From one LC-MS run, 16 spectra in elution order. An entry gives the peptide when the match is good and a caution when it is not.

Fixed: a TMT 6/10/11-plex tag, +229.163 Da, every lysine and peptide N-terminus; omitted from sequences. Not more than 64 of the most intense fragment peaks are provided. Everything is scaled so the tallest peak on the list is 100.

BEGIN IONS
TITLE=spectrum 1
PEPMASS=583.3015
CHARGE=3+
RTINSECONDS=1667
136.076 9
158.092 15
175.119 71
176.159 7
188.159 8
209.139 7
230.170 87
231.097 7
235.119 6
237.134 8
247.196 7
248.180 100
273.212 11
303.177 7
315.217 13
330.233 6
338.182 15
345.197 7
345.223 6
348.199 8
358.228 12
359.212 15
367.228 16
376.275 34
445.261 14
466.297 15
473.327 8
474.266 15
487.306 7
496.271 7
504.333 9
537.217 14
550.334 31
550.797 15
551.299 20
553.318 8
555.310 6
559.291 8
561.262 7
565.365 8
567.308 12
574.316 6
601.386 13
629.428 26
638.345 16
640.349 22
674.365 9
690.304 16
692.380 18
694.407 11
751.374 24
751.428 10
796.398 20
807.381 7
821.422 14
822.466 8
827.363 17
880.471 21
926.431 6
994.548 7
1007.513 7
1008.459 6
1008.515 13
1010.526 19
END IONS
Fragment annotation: 230.170 (whole tag); 175.119 (y1); 827.363 (y6); 367.228 (b1); 690.304 (y5); 158.092 (y1-NH3); 466.297 (b2); 694.407 (b4); 565.365 (b3); 822.466 (b5); 561.262 (y4); 926.431 (y7)
Putative peptide: HVVEQVHEEQER
Conf.: secure, 99%

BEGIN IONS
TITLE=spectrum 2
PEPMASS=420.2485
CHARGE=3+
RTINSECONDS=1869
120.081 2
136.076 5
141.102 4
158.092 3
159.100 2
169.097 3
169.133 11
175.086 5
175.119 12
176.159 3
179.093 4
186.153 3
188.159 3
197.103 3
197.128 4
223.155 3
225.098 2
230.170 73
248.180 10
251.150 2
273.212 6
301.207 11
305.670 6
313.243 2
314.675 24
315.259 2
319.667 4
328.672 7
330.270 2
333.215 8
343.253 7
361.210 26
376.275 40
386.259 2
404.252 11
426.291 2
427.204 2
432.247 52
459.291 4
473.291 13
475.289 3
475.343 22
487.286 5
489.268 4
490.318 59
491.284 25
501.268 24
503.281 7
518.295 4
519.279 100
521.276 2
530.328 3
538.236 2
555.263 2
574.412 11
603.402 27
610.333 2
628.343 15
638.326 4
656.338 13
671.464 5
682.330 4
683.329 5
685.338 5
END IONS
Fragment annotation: 519.279 (b3); 230.170 (whole tag); 490.318 (y2); 432.247 (b2); 376.275 (y1); 603.402 (y3); 361.210 (b1); 491.284 (a3); 501.268 (b3-H2O); 628.343 (a4); 656.338 (b4); 473.291 (y2-NH3); 404.252 (a2); 333.215 (a1); 328.672 (b4 2+); 638.326 (b4-H2O); 319.667 (b4-H2O 2+); 197.103 (int(SH-CO)); 223.155 (int(HL-CO)); 225.098 (int(SH)); 251.150 (int(HL))
Putative peptide: MASHLNK
Conf.: probable, 95%

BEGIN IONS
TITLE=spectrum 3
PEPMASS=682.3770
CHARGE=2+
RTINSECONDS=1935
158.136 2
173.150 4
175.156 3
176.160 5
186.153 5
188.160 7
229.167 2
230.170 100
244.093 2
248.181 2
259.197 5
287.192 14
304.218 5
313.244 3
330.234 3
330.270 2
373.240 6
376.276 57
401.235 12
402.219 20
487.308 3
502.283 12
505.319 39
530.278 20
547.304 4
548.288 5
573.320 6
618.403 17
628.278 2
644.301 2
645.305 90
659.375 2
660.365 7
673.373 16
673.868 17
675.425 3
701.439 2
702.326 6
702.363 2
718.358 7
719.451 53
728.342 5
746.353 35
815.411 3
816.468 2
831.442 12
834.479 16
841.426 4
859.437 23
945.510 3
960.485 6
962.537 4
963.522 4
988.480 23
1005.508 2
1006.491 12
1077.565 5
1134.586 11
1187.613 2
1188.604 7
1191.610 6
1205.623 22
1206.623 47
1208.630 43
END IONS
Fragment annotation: 230.170 (whole tag); 645.305 (b4); 376.276 (y1); 719.451 (y4); 505.319 (y2); 746.353 (b5); 988.480 (b7); 859.437 (b6); 530.278 (y7-H2O 2+); 402.219 (b2); 673.868 (p-NH3 2+); 618.403 (y3); 673.373 (p-H2O 2+); 287.192 (b1); 831.442 (a6); 718.358 (a5); 960.485 (a7); 259.197 (a1); 728.342 (b5-H2O); 1077.565 (y7); 962.537 (y6); 841.426 (b6-H2O); 487.308 (y2-H2O); 945.510 (y6-NH3); 701.439 (y4-H2O); 628.278 (b4-NH3); 244.093 (int(NE))
Putative peptide: GDNETIEK
Conf.: favoured, 65%
Competing matches: something unlisted (outside chance, 35%)

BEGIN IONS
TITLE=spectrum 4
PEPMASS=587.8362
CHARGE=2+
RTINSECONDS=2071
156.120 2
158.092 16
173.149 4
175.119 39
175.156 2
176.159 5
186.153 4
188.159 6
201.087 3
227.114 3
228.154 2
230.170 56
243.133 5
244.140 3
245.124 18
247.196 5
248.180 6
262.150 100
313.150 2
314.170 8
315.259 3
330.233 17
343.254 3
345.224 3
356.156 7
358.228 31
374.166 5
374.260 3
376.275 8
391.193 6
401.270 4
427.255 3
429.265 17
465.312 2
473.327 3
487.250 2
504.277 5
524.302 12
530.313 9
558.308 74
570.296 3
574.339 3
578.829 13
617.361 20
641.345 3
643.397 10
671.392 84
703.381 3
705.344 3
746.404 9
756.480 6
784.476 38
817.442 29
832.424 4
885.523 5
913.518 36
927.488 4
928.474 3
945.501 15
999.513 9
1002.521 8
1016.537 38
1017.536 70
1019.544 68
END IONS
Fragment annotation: 262.150 (y2); 671.392 (b4); 558.308 (b3); 230.170 (whole tag); 175.119 (y1); 784.476 (b5); 913.518 (b6); 358.228 (b1); 817.442 (y7); 617.361 (y5); 245.124 (y2-NH3); 429.265 (b2); 330.233 (a1); 158.092 (y1-NH3); 578.829 (p-H2O 2+); 643.397 (a4); 530.313 (a3); 746.404 (y6); 314.170 (int(AEL)); 391.193 (y3); 756.480 (a5); 243.133 (int(EL)); 504.277 (y4); 374.166 (y3-NH3); 885.523 (a6); 401.270 (a2); 201.087 (int(AE)); 244.140 (y2-H2O); 427.255 (int(AELI)); 487.250 (y4-NH3)
Putative peptide: QAELIESR
Conf.: secure, 98%

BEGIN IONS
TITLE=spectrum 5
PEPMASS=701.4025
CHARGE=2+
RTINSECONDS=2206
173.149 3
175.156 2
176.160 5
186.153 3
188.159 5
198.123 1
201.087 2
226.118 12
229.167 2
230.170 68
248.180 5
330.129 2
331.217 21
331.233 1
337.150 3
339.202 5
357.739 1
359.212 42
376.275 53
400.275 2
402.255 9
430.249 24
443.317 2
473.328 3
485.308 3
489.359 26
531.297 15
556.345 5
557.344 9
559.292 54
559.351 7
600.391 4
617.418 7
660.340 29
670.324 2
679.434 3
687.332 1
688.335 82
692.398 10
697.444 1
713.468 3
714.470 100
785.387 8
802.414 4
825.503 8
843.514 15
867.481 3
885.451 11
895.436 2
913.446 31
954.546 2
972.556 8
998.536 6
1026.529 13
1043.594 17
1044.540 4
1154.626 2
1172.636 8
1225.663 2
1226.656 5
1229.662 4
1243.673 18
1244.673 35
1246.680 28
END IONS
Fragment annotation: 714.470 (y4); 688.335 (b4); 230.170 (whole tag); 559.292 (b3); 376.275 (y1); 359.212 (b1); 660.340 (a4); 430.249 (b2); 331.217 (a1); 1043.594 (y7); 843.514 (y5); 531.297 (a3); 1026.529 (b7); 692.398 (p-H2O 2+); 402.255 (a2); 972.556 (y6); 785.387 (b5); 825.503 (y5-H2O); 617.418 (y3); 998.536 (a7); 339.202 (int(PIQ)); 600.391 (y3-NH3); 954.546 (y6-H2O); 201.087 (int(AE)); 670.324 (b4-H2O); 330.129 (int(AEE)); 357.739 (y4 2+); 697.444 (y4-NH3)
Putative peptide: EAEEPIQK
Conf.: uncertain, 55%
Competing matches: something unlisted (uncertain, 45%)

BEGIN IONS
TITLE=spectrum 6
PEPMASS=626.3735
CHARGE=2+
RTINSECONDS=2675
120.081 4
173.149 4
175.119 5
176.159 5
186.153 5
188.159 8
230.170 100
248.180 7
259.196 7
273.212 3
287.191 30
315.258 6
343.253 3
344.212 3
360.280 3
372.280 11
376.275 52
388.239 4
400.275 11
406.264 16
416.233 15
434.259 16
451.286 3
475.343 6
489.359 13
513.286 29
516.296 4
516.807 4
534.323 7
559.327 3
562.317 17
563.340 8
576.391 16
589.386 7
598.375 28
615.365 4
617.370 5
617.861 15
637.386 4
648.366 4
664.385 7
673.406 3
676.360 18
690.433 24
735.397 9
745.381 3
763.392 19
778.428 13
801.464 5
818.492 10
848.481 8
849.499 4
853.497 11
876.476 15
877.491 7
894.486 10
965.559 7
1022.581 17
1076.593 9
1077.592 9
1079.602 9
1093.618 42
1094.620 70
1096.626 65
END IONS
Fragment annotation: 230.170 (whole tag); 376.275 (y1); 287.191 (b1); 690.433 (y4); 763.392 (b5); 676.360 (b4); 562.317 (b3); 406.264 (a2); 576.391 (y3); 434.259 (b2); 876.476 (b6); 617.861 (p-NH3 2+); 489.359 (y2); 818.492 (y5); 735.397 (a5); 848.481 (a6); 534.323 (a3); 965.559 (y6); 259.196 (a1); 617.370 (p-H2O 2+); 801.464 (y5-NH3); 648.366 (a4); 120.081 (Imm-F); 673.406 (y4-NH3); 745.381 (b5-H2O)
Putative peptide: GFQNSLK
Conf.: probable, 95%

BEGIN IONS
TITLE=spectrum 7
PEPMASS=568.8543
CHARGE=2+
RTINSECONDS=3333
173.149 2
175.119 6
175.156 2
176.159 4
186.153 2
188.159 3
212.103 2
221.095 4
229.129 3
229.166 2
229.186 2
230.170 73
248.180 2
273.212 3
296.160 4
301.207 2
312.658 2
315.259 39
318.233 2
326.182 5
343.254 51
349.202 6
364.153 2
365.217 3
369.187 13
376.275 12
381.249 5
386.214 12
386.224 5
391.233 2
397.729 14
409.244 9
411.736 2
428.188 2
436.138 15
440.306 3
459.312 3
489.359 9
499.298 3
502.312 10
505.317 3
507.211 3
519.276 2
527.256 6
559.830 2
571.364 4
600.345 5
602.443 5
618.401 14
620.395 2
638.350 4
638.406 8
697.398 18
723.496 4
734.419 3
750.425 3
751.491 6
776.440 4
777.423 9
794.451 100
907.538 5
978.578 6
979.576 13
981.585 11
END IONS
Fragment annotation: 794.451 (y8); 230.170 (whole tag); 343.254 (b1); 315.259 (a1); 697.398 (y7); 397.729 (y8 2+); 369.187 (y4-NH3); 386.214 (y4); 409.244 (int(PPTI)); 777.423 (y8-NH3); 638.406 (b4); 751.491 (b5); 175.119 (y1); 349.202 (y7 2+); 600.345 (y6); 776.440 (y8-H2O); 296.160 (int(PPT)); 723.496 (a5); 499.298 (y5); 440.306 (b2); 620.395 (b4-H2O); 212.103 (int(PGG))
Putative peptide: LPPTIPGGR
Conf.: probable, 85%
Competing matches: something unlisted (outside chance, 15%)

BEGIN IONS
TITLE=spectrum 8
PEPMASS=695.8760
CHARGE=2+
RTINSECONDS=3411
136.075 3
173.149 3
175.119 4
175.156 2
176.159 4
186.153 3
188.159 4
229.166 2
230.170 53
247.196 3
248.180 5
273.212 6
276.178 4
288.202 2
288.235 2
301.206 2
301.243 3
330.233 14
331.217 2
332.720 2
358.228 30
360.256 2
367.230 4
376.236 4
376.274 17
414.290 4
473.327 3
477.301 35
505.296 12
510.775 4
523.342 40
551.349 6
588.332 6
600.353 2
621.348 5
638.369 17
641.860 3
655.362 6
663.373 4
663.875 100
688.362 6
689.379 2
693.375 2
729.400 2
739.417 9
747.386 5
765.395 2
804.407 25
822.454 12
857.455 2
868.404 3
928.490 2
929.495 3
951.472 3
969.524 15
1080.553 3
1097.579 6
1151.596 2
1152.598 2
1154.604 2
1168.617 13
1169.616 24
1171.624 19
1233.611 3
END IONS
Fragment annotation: 663.875 (p-CH4SO 2+); 230.170 (whole tag); 523.342 (y2); 477.301 (a2); 358.228 (b1); 804.407 (b5-CH4SO); 638.369 (y3); 376.274 (y1); 969.524 (y6-CH4SO); 330.233 (a1); 822.454 (y5-CH4SO); 505.296 (b2); 739.417 (y4); 588.332 (b3-CH4SO); 621.348 (y3-NH3); 951.472 (b6-CH4SO); 868.404 (b5); 689.379 (b4-CH4SO)
Putative peptide: QFM[+15.9949]TDFK
Conf.: probable, 90%

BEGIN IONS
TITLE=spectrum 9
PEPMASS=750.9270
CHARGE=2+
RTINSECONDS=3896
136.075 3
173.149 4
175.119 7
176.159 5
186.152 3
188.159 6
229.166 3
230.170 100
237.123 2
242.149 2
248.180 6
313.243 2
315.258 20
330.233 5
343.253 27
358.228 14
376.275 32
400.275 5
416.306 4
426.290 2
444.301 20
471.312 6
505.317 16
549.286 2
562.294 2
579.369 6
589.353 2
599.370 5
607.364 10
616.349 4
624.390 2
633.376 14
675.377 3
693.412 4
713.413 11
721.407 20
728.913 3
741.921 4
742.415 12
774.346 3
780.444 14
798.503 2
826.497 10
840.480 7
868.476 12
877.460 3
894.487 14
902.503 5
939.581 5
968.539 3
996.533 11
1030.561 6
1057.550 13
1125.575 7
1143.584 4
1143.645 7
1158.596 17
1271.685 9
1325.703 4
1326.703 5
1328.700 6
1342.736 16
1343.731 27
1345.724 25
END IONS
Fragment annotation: none
Putative peptide: none found

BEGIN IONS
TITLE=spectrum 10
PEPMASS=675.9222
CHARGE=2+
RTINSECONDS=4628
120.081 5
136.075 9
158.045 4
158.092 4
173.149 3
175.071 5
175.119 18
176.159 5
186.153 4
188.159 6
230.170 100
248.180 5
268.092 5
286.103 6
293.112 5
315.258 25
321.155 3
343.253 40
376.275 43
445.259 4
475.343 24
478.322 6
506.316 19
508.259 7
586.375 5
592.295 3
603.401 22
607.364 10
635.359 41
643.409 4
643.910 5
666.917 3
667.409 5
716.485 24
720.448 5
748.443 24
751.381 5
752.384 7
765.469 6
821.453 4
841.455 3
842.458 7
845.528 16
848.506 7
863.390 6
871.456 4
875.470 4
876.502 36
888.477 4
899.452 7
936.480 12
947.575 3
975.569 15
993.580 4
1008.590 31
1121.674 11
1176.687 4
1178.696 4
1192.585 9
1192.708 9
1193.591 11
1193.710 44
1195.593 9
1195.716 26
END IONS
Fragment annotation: 230.170 (whole tag); 376.275 (y1); 635.359 (b3); 343.253 (b1); 876.502 (b5); 1008.590 (y6); 315.258 (a1); 716.485 (y4); 748.443 (b4); 475.343 (y2); 603.401 (y3); 506.316 (b2); 845.528 (y5); 975.569 (b6); 607.364 (a3); 136.075 (Imm-Y); 848.506 (a5); 478.322 (a2); 586.375 (y3-NH3); 667.409 (p-NH3 2+); 293.112 (int(YE)); 720.448 (a4); 666.917 (p-H2O 2+); 947.575 (a6)
Putative peptide: LYELQVK
Conf.: probable, 95%

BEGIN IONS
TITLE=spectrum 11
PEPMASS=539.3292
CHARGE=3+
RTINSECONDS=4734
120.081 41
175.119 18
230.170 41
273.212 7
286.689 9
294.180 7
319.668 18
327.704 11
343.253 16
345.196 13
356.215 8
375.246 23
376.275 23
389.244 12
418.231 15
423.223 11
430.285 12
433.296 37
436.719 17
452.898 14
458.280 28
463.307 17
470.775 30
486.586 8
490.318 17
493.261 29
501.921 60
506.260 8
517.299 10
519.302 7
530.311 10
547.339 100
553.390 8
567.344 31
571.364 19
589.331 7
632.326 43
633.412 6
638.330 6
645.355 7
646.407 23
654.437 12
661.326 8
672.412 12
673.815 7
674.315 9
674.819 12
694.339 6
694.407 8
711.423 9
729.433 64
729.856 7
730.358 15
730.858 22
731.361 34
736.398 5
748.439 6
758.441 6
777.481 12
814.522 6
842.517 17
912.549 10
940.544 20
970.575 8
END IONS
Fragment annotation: 547.339 (y3); 729.433 (b5); 230.170 (whole tag); 433.296 (y2); 458.280 (b2); 646.407 (y4); 376.275 (y1); 571.364 (b3); 842.517 (b6); 345.196 (b1); 430.285 (a2); 672.412 (b4); 530.311 (y3-NH3); 711.423 (b5-H2O); 970.575 (b7); 814.522 (a6)
Putative peptide: DIITGLQVNGK
Conf.: secure, 99%

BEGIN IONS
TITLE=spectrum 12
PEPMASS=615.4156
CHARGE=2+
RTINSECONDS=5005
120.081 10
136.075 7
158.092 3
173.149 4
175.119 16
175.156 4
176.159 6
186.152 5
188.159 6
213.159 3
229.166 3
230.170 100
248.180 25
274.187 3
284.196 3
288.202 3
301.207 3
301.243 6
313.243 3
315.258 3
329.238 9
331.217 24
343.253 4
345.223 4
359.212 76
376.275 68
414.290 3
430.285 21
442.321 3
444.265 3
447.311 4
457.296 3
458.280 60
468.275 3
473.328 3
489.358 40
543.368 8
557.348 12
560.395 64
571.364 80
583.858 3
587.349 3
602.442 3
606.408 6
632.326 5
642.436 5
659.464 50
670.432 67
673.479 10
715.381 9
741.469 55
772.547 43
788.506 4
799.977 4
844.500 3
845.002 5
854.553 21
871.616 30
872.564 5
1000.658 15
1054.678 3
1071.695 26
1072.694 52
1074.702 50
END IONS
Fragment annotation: 230.170 (whole tag); 571.364 (b3); 359.212 (b1); 376.275 (y1); 670.432 (b4); 560.395 (y3); 458.280 (b2); 741.469 (b5); 659.464 (y4); 772.547 (y5); 489.358 (y2); 871.616 (y6); 331.217 (a1); 854.553 (b6); 430.285 (a2); 543.368 (a3); 606.408 (p-H2O 2+); 642.436 (y4-NH3); 213.159 (int(VL)); 284.196 (int(LVA))
Putative peptide: EVLVALK
Conf.: probable, 90%

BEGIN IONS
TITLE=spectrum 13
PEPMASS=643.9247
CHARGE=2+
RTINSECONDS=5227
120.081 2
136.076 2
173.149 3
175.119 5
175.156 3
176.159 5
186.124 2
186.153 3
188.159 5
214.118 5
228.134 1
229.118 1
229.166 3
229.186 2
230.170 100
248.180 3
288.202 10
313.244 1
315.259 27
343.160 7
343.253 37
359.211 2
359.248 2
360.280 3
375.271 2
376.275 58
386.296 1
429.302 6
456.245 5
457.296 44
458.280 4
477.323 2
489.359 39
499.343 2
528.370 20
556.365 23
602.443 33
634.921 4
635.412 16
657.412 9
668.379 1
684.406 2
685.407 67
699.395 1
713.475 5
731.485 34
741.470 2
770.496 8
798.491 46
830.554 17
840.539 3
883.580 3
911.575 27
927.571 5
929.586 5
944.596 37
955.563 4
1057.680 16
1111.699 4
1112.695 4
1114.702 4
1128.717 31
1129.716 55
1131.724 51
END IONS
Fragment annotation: 230.170 (whole tag); 685.407 (b4); 376.275 (y1); 798.491 (b5); 457.296 (b2); 489.359 (y2); 343.253 (b1); 944.596 (y6); 731.485 (y4); 602.443 (y3); 315.259 (a1); 911.575 (b6); 556.365 (b3); 528.370 (a3); 830.554 (y5); 635.412 (p-NH3 2+); 657.412 (a4); 770.496 (a5); 343.160 (int(NVE)); 429.302 (a2); 456.245 (int(NVEI)); 927.571 (y6-NH3); 214.118 (int(NV)); 713.475 (y4-H2O); 634.921 (p-H2O 2+); 883.580 (a6); 186.124 (int(NV-CO)); 359.248 (y1-NH3); 668.379 (b4-NH3); 229.118 (int(VE))
Putative peptide: LNVEIIK
Conf.: favoured, 80%
Competing matches: LNVELLK (outside chance, 10%)
The I/L forms fit the peaks equally well.

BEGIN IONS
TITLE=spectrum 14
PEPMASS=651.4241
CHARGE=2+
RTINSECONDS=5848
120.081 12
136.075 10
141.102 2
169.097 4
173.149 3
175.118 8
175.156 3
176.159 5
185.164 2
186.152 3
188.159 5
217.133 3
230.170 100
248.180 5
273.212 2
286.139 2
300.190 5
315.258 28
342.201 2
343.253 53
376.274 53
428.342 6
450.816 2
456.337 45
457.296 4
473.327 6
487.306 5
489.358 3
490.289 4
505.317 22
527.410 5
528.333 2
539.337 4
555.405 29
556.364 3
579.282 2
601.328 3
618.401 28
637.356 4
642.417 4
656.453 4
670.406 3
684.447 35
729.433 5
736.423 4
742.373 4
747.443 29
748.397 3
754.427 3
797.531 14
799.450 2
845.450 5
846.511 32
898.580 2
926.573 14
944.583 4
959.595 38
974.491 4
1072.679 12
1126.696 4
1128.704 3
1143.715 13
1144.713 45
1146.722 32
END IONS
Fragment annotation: 230.170 (whole tag); 376.274 (y1); 343.253 (b1); 456.337 (b2); 959.595 (y6); 684.447 (b4); 846.511 (y5); 747.443 (y4); 555.405 (b3); 618.401 (y3); 315.258 (a1); 505.317 (y2); 797.531 (b5); 926.573 (b6); 428.342 (a2); 729.433 (y4-H2O); 527.410 (a3); 487.306 (y2-H2O); 656.453 (a4); 642.417 (p-H2O 2+); 342.201 (int(LVE)); 898.580 (a6)
Putative peptide: LLVELEK
Conf.: uncertain, 45%
Competing matches: LIVEIEK (outside chance, 25%); ILVELEK (outside chance, 25%)
The I/L forms fit the peaks equally well.

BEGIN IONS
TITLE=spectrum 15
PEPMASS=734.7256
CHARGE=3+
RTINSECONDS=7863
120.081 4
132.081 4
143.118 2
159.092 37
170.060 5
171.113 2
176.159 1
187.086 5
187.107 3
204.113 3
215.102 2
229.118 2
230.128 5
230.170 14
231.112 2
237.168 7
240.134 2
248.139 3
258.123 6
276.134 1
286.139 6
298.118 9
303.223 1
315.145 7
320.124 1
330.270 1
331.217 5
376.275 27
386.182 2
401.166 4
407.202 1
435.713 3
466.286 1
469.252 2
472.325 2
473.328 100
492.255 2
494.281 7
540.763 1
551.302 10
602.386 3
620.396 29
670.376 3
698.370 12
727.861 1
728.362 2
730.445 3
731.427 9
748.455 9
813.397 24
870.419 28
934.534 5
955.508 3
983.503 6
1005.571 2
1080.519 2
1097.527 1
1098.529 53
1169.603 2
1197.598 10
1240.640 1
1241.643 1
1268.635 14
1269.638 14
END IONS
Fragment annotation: 473.328 (y2); 1098.529 (b8); 159.092 (Imm-W); 620.396 (y3); 870.419 (b6); 376.275 (y1); 813.397 (b5); 230.170 (whole tag); 1269.638 (b10 iso1); 1268.635 (b10); 698.370 (b4); 1197.598 (b9); 551.302 (b3); 731.427 (y4-NH3); 748.455 (y4); 315.145 (int(WQ)); 494.281 (b2); 237.168 (y2 2+); 258.123 (int(AW)); 983.503 (b7); 286.139 (int(DGL)); 331.217 (b1); 934.534 (y5); 230.128 (int(AW-CO)); 120.081 (Imm-F); 401.166 (int(DGLD)); 670.376 (a4); 955.508 (a7); 602.386 (y3-H2O); 730.445 (y4-H2O); 187.107 (int(DV-CO)); 248.139 (int(QF-CO)); 1005.571 (y6); 1080.519 (b8-H2O); 171.113 (int(GL)); 229.118 (int(LD)); 143.118 (int(GL-CO)); 386.182 (int(AWQ)); 215.102 (int(DV)); 1169.603 (a9); 276.134 (int(QF)); 1241.643 (a10 iso1); 466.286 (a2); 1240.640 (a10); 320.124 (int(GFD)); 303.223 (a1)
Putative peptide: TYGFDGLDVAWQFPK
Conf.: secure, 99%

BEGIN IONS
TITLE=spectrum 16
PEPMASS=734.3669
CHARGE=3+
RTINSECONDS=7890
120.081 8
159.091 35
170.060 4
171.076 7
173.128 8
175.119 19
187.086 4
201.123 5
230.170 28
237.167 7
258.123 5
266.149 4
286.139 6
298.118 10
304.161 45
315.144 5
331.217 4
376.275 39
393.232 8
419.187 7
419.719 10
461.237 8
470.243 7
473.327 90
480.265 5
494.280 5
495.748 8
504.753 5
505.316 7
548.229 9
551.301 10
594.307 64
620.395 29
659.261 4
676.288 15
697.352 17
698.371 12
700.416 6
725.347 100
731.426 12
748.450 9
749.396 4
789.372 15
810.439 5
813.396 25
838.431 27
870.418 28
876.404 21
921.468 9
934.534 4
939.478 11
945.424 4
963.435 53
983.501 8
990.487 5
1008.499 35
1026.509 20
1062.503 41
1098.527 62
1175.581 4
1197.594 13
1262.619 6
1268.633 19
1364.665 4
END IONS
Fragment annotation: 725.347 (b4); 594.307 (b3); 963.435 (y8); 304.161 (y2); 1062.503 (y9); 1008.499 (b7-H2O); 230.170 (whole tag); 838.431 (b5); 876.404 (y7); 1026.509 (b7); 175.119 (y1); 697.352 (a4); 676.288 (y5); 789.372 (y6); 939.478 (b6); 921.468 (b6-H2O); 548.229 (y4); 393.232 (b1); 173.128 (int(SI-CO)); 419.187 (y3); 1262.619 (y11); 201.123 (int(SI)); 480.265 (b2); 810.439 (a5); 945.424 (y8-H2O); 1175.581 (y10); 659.261 (y5-NH3)
Putative peptide: YSNMLTSIVSSLQEDER
Conf.: secure, 99%

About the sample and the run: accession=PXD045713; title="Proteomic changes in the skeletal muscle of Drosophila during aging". In terms of species, the sample is from Drosophila melanogaster. Conditions of this sample: run type: fraction series; strain: w1118; material: thorax (skeletal muscle), male; mixed conditions: age 1 week and 8 weeks; fraction: 2. Proteins were cut into peptides with trypsin. MS2 spectra: HCD, acquired on Orbitrap Fusion.